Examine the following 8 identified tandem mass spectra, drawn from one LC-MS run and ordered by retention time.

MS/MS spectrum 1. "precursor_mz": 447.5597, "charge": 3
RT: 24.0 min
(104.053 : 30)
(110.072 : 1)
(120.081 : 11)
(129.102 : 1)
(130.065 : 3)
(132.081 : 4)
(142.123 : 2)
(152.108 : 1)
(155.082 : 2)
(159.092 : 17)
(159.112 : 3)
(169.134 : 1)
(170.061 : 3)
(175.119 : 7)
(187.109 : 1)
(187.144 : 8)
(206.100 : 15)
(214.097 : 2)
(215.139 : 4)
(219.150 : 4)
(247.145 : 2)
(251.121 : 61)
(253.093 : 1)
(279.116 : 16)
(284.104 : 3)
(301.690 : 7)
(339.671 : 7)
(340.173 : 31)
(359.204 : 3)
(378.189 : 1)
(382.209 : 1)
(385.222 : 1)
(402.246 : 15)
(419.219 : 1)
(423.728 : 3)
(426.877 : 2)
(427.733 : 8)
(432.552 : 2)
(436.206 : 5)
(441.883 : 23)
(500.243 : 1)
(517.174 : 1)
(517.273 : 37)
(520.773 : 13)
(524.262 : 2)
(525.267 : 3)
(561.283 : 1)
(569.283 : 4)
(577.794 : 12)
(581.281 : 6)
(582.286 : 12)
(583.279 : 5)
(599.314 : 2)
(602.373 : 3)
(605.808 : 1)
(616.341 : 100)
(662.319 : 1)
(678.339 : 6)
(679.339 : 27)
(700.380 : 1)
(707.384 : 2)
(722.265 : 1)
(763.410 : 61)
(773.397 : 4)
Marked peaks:
m/z 441.883: p-NH3 3+
m/z 159.092: imm(W)
m/z 520.773: y8 2+
m/z 577.794: y9 2+
m/z 427.733: y7 2+
m/z 301.690: y5 2+
m/z 175.119: y1
m/z 569.283: y9-NH3 2+
m/z 284.104: b2-NH3
m/z 359.204: y6 2+
m/z 602.373: y5
m/z 700.380: y6-NH3
m/z 722.265: b5-NH3
m/z 419.219: y7-NH3 2+
m/z 110.072: imm(H)
Ranked matches:
- WNWHDGLTRR (0.99)
Modifications: none
Backbone bonds with an ion: 6 of 9
Protein: Glycosyl transferase family 8 (Amuc_0753, B2UQ54)
Precursor neutral mass: 1339.657 Da
Probable co-eluting peptide: MFVDNIR, charge 2, m/z 447.73; its peaks: b2 279.116, y3 402.246, y4 517.273, y5 616.341, y6 763.410

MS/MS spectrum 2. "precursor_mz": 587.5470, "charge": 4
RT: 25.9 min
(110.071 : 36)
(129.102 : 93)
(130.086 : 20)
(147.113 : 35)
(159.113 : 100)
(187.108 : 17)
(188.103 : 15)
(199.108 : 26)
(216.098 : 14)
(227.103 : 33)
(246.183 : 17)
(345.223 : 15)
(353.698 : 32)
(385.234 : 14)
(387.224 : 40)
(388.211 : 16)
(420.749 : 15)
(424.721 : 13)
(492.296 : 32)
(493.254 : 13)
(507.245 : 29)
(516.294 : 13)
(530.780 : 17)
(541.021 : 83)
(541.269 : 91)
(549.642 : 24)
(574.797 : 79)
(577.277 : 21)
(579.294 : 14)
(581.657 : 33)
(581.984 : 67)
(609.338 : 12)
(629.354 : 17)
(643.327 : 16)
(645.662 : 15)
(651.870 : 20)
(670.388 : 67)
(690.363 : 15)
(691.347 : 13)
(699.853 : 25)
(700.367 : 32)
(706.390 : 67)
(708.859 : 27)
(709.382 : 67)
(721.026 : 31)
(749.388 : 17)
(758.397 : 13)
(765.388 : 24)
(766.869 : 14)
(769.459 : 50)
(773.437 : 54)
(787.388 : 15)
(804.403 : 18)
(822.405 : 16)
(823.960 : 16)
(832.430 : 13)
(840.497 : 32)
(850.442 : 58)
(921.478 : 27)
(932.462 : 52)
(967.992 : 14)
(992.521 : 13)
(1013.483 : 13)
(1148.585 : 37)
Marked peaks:
m/z 159.113: a2
m/z 541.269: y18 4+ isotope
m/z 541.021: y18 4+
m/z 574.797: y10 2+
m/z 1148.585: y10
m/z 110.071: imm(H)
m/z 492.296: y4
m/z 721.026: y18 3+
m/z 765.388: y13 2+
m/z 187.108: b2
m/z 629.354: y5
m/z 822.405: y14 2+
m/z 643.327: y11 2+
m/z 345.223: y3
m/z 645.662: y16 3+
m/z 967.992: y16 2+
Ranked matches:
- SVPEYKNPFHPSTYAHFVAR (0.90)
Modifications: none
Backbone bonds with an ion: 9 of 19
Protein: ErfK/YbiS/YcfS/YnhG family protein (Amuc_0820, B2UQB8)
Precursor neutral mass: 2346.159 Da

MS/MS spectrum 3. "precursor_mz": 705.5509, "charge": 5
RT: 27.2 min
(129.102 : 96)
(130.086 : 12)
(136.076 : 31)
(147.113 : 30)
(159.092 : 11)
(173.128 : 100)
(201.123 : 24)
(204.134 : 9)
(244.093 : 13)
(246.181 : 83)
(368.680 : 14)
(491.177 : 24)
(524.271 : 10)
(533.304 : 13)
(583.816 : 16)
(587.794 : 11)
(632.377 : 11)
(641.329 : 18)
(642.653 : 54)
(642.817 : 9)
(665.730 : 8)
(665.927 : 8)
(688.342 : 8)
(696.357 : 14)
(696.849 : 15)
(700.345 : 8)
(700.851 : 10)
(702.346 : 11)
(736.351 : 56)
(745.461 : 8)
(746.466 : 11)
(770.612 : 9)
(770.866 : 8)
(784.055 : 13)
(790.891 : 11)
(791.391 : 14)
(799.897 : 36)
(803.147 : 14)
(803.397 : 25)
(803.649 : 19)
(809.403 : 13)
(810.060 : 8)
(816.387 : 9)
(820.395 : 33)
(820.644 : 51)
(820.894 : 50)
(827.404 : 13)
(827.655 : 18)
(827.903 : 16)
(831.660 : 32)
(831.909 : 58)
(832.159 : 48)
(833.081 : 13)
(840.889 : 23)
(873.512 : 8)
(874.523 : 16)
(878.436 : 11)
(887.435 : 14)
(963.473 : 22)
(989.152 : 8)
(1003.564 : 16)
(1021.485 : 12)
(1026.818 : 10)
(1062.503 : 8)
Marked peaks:
m/z 173.128: a2
m/z 129.102: y1-H2O
m/z 246.181: y2
m/z 736.351: y6
m/z 642.653: y16 3+
m/z 799.897: b13 2+
m/z 136.076: imm(Y)
m/z 147.113: y1
m/z 201.123: b2
m/z 491.177: internal PDYD
m/z 963.473: y16 2+
m/z 791.391: b13-NH3 2+
m/z 887.435: b22 3+
m/z 368.680: y6 2+
m/z 784.055: b20 3+
m/z 833.081: b21 3+
m/z 809.403: y20 3+
m/z 130.086: y1-NH3
m/z 790.891: b13-H2O 2+
m/z 159.092: imm(W)
m/z 587.794: y9 2+
m/z 524.271: y4
m/z 642.817: b10 2+
Ranked matches:
- SLNGQWKFHWAKDPQSRPADFYKPDYDVK (0.90)
Modifications: none
Backbone bonds with an ion: 11 of 28
Protein: beta-galactosidase (Amuc_0824, B2UQC2)
Precursor neutral mass: 3522.718 Da

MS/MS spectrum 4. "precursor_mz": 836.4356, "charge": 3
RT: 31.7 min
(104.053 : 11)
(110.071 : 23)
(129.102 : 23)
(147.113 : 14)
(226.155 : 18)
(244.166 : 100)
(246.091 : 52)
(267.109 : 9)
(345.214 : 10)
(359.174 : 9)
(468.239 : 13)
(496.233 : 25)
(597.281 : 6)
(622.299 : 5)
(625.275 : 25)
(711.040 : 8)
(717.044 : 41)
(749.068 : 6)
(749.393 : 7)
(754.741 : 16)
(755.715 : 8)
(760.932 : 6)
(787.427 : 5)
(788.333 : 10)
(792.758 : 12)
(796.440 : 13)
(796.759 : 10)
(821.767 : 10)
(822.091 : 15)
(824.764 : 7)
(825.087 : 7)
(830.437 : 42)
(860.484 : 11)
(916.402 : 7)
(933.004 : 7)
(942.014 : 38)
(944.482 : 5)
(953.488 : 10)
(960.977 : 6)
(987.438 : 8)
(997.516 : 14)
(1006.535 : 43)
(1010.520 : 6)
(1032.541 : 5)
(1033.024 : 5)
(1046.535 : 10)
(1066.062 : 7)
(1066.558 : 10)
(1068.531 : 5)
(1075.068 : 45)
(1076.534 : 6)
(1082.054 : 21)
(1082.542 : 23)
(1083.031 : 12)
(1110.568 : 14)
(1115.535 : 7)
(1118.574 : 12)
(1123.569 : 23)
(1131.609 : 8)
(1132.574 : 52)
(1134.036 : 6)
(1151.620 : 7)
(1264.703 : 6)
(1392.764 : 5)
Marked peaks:
m/z 244.166: y2
m/z 246.091: b2
m/z 1132.574: b19 2+
m/z 1075.068: y18 2+
m/z 1006.535: y17 2+
m/z 830.437: p-H2O 3+
m/z 717.044: y18 3+
m/z 942.014: y16 2+
m/z 625.275: b5
m/z 496.233: b4
m/z 110.071: imm(H)
m/z 1123.569: b19-H2O 2+
m/z 129.102: y1-H2O
m/z 1082.054: b18 2+
m/z 226.155: y2-H2O
m/z 754.741: y19 3+
m/z 997.516: y17-H2O 2+
m/z 147.113: y1
m/z 796.440: y14 2+
m/z 468.239: a4
m/z 792.758: y20 3+
m/z 104.053: imm(M)
m/z 860.484: y15 2+
m/z 345.214: y3
m/z 1066.558: y18-NH3 2+
m/z 1046.535: b17 2+
m/z 788.333: b6
m/z 359.174: b3
m/z 267.109: internal HE
m/z 987.438: b8
m/z 1131.609: y19 2+
m/z 1151.620: y10
m/z 916.402: b7
m/z 1066.062: y18-H2O 2+
m/z 933.004: y16-H2O 2+
m/z 1115.535: b9
m/z 597.281: a5
m/z 1264.703: y11
m/z 760.932: y13 2+
m/z 622.299: b10 2+
m/z 1392.764: y12
Ranked matches:
- MNIHEYQAKQLFERFGVATPK (0.99)
Modifications: none
Backbone bonds with an ion: 15 of 20
Protein: Succinate--CoA ligase [ADP-forming] subunit beta (sucC, B2UMH5)
Precursor neutral mass: 2506.285 Da

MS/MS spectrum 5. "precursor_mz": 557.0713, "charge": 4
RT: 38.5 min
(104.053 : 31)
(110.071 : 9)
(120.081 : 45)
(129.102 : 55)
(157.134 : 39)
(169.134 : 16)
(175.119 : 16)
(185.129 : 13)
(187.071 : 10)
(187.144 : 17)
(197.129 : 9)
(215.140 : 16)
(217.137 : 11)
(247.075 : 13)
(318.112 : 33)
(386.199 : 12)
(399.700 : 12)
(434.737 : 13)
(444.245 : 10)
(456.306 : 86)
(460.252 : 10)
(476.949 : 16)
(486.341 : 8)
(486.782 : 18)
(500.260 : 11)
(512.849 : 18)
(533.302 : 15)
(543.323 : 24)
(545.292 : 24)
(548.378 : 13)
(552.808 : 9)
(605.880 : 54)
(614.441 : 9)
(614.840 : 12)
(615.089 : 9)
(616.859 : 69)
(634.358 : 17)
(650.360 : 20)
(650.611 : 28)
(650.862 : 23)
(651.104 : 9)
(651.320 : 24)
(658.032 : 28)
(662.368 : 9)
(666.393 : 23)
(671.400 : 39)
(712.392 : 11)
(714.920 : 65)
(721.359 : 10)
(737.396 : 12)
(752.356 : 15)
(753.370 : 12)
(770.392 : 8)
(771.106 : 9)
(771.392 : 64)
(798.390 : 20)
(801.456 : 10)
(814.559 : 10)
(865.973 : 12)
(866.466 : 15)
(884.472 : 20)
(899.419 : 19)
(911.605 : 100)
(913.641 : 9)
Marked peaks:
m/z 911.605: y8
m/z 456.306: y8 2+
m/z 771.392: b7
m/z 605.880: y11 2+
m/z 671.400: y12 2+
m/z 318.112: internal MDA
m/z 104.053: imm(M)
m/z 545.292: b5
m/z 884.472: b8
m/z 512.849: y9 2+
m/z 175.119: y1
m/z 866.466: b8-H2O
m/z 386.199: b7 2+
m/z 444.245: b4
m/z 814.559: y7
m/z 614.441: y5
m/z 486.341: y4
Ranked matches:
- SEKVTPEIMDALPSLKLVVR (0.99)
Modifications: none
Backbone bonds with an ion: 11 of 19
Protein: D-3-phosphoglycerate dehydrogenase (Amuc_0705, B2UQ07)
Precursor neutral mass: 2224.256 Da

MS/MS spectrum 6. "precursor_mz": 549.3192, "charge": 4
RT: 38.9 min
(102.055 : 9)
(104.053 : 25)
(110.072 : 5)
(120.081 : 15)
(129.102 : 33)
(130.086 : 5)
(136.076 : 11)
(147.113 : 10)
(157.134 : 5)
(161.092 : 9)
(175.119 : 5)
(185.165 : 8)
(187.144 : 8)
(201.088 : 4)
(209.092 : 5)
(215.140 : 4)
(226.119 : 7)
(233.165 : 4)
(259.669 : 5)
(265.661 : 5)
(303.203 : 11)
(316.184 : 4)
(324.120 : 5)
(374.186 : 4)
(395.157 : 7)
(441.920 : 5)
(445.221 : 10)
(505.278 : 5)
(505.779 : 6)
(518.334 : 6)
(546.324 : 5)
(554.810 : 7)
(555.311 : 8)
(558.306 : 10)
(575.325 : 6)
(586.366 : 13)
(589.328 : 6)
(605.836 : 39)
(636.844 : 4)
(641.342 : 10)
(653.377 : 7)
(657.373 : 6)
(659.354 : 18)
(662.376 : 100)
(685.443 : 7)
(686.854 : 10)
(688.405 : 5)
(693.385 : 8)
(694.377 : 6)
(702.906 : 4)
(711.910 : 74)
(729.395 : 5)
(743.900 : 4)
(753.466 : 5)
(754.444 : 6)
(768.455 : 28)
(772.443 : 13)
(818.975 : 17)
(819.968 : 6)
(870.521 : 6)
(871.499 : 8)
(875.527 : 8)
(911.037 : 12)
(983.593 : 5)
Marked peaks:
m/z 662.376: y11 2+
m/z 711.910: y12 2+
m/z 605.836: y10 2+
m/z 129.102: y1-H2O
m/z 768.455: y13 2+
m/z 104.053: imm(M)
m/z 659.354: b6
m/z 818.975: y14 2+
m/z 772.443: b7
m/z 911.037: y16 2+
m/z 136.076: imm(Y)
m/z 303.203: y3
m/z 445.221: b4
m/z 558.306: b5
m/z 641.342: b6-H2O
m/z 147.113: y1
m/z 102.055: imm(E)
m/z 871.499: b8
m/z 187.144: internal IT-CO
m/z 653.377: y11-H2O 2+
m/z 518.334: y5
m/z 688.405: y18 3+
m/z 259.669: y5 2+
m/z 546.324: y14 3+
m/z 130.086: y1-NH3
m/z 441.920: y11 3+
m/z 215.140: internal IT
m/z 702.906: y12-H2O 2+
m/z 374.186: b3
Ranked matches:
- MNKAITLVIYRMLESKGVK (0.99)
Modifications: none
Backbone bonds with an ion: 11 of 18
Protein: Phosphoribosylaminoimidazole-succinocarboxamide synthase (purC, B2UP00)
Precursor neutral mass: 2193.248 Da

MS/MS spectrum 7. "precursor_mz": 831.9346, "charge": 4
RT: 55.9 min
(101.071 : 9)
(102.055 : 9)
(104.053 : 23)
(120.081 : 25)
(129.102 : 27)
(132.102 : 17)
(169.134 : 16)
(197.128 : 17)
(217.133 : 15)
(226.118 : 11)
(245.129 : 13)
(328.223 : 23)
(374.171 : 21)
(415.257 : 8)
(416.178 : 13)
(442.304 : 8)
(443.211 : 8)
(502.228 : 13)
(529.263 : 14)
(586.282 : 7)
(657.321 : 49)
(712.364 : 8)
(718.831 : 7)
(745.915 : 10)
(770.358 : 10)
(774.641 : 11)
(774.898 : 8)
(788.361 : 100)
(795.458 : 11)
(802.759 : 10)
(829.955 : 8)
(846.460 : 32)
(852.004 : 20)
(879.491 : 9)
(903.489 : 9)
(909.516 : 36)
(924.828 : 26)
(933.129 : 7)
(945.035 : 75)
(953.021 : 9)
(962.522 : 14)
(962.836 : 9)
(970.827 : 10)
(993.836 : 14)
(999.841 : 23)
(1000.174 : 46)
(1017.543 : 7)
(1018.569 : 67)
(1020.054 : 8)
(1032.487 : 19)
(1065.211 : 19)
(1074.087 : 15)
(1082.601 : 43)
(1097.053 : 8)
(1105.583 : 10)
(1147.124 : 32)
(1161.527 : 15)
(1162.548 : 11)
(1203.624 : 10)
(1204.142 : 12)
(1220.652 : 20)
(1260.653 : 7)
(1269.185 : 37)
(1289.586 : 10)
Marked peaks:
m/z 788.361: b8
m/z 945.035: y17 2+
m/z 1018.569: y18 2+
m/z 657.321: b7
m/z 1000.174: b27 3+ isotope
m/z 1082.601: y19 2+
m/z 1269.185: y22 2+
m/z 909.516: y16 2+
m/z 1147.124: y20 2+
m/z 846.460: y22 3+
m/z 120.081: imm(F)
m/z 104.053: imm(M)
m/z 328.223: y3
m/z 999.841: b27 3+
m/z 374.171: internal PFE
m/z 1220.652: y21 2+
m/z 852.004: y15 2+
m/z 1032.487: b10
m/z 1065.211: b29 3+
m/z 197.128: internal PV
m/z 132.102: y1
m/z 169.134: internal PV-CO
m/z 217.133: internal PF-CO
m/z 1161.527: b11
m/z 1074.087: y19-NH3 2+
m/z 529.263: b5
m/z 502.228: internal PFEQ
m/z 416.178: b4
m/z 245.129: internal PF
m/z 226.118: b2-H2O
m/z 795.458: y14 2+
m/z 770.358: b8-H2O
m/z 970.827: b26 3+
m/z 1289.586: b12
m/z 102.055: imm(E)
m/z 101.071: imm(Q)
m/z 415.257: y4
m/z 443.211: b9 2+
m/z 586.282: b6
m/z 718.831: b13 2+
m/z 933.129: b25 3+
Ranked matches:
- DKGDLGAMPFEQFADLVAREIAERHISPVI (0.99)
Modifications: none
Backbone bonds with an ion: 17 of 29
Protein: Threonine--tRNA ligase (thrS, B2UMJ4)
Precursor neutral mass: 3323.709 Da

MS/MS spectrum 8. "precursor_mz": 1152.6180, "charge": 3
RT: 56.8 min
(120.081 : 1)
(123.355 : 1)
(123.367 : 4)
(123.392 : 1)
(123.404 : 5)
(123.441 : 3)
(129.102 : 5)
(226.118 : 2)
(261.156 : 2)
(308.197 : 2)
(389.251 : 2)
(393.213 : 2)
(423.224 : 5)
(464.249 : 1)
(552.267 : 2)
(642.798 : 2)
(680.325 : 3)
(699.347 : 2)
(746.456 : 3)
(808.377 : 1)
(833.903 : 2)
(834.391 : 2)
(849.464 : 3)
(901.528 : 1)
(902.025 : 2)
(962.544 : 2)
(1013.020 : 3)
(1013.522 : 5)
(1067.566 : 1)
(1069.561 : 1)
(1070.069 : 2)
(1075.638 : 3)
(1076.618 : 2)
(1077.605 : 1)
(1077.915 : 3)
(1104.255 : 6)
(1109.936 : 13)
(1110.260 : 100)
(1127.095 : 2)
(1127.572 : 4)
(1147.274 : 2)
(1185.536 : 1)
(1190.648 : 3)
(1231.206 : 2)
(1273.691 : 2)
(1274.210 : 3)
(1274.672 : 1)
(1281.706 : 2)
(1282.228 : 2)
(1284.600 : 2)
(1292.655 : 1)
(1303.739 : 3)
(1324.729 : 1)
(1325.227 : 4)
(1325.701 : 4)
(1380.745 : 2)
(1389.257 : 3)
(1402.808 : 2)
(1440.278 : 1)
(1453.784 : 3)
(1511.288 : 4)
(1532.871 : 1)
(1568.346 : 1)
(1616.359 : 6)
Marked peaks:
m/z 129.102: y1-H2O
m/z 849.464: y8
m/z 1303.739: y12
m/z 1190.648: y11
m/z 1075.638: y10
m/z 746.456: y7
m/z 680.325: b7
m/z 226.118: b3
m/z 1402.808: y13
m/z 389.251: y4
m/z 962.544: y9
m/z 261.156: y3
m/z 902.025: y17 2+ isotope
m/z 901.528: y17 2+
m/z 120.081: imm(F)
m/z 808.377: b8
m/z 1324.729: y25 2+
Ranked matches:
- GAPPLDEQSTSTEVLETGIKVIDLICPFLKGGK (0.90)
Modifications: none
Backbone bonds with an ion: 13 of 32
Protein: ATP synthase subunit beta (atpD, B2UNX4)
Precursor neutral mass: 3454.832 Da

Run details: The sample was sourced from Akkermansia muciniphila ATCC BAA-835. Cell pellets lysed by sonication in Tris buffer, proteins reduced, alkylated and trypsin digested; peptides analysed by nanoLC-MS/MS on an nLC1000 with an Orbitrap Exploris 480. Recorded for this sample: strain: MucT (ATCC BAA-835); material: cells; medium: basal medium; treatment: vehicle control; time: 21 h. Protease: trypsin. Acquisition details: instrument Orbitrap Exploris 480, fragmentation HCD.